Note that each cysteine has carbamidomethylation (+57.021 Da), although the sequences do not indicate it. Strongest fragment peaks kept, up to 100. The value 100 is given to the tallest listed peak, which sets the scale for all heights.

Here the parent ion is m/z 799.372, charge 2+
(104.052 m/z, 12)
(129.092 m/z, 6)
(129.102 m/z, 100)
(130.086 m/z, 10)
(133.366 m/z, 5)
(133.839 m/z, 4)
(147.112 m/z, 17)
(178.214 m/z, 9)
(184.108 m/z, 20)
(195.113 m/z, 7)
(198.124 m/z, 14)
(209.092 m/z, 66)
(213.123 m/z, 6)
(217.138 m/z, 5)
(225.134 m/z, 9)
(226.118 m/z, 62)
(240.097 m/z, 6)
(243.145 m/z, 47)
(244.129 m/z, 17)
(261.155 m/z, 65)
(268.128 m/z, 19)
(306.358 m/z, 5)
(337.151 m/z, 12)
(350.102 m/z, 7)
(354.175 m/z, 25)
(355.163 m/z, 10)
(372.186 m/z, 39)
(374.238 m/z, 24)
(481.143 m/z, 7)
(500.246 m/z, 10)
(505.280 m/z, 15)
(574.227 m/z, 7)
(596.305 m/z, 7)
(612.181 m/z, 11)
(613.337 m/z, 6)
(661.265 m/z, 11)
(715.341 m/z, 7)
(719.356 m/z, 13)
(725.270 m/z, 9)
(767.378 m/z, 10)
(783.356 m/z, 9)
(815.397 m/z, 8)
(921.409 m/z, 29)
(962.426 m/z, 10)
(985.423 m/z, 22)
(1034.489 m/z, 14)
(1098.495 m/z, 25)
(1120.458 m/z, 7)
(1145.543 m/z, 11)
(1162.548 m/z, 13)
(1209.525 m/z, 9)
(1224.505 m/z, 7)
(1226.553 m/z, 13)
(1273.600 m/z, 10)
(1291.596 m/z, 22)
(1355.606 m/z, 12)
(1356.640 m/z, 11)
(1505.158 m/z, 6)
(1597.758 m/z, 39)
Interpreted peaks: 129.102 = y_1-H2O, 261.155 = y_2, 226.118 = b_2-NH3, 243.145 = b_2, 372.186 = b_3, 921.409 = y_8-CH4SO, 354.175 = b_3-H2O, 1098.495 = y_9, 374.238 = y_3, 985.423 = y_8, 1291.596 = y_11-CH4SO, 244.129 = y_2-NH3, 147.112 = y_1, 505.280 = y_4, 1226.553 = y_10, 719.356 = y_6-CH4SO, 1355.606 = y_11, 104.052 = immonium M, 130.086 = y_1-NH3, 355.163 = b_3-NH3, 962.426 = b_8, 500.246 = b_4, 767.378 = precursor-CH4SO++, 225.134 = b_2-H2O, 783.356 = y_6, 1209.525 = y_10-NH3, 815.397 = b_7, 1224.505 = b_10, 596.305 = b_5-NH3, 481.143 = SDM[Oxidation]M internal, 350.102 = SDM[Oxidation] internal, 613.337 = b_5
Sequence: NKEQLSDM[Oxidation]MMINK (55%) / NKEQLSDM[Oxidation]MMLNK (35%) / NKEQLSDMM[Oxidation]MINK (5%)
Observed mass: 1596.729 Da

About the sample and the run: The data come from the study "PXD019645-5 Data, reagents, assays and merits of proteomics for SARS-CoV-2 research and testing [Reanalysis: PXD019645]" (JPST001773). Peptides were produced with trypsin as the protease. Data acquired on Orbitrap Fusion Lumos.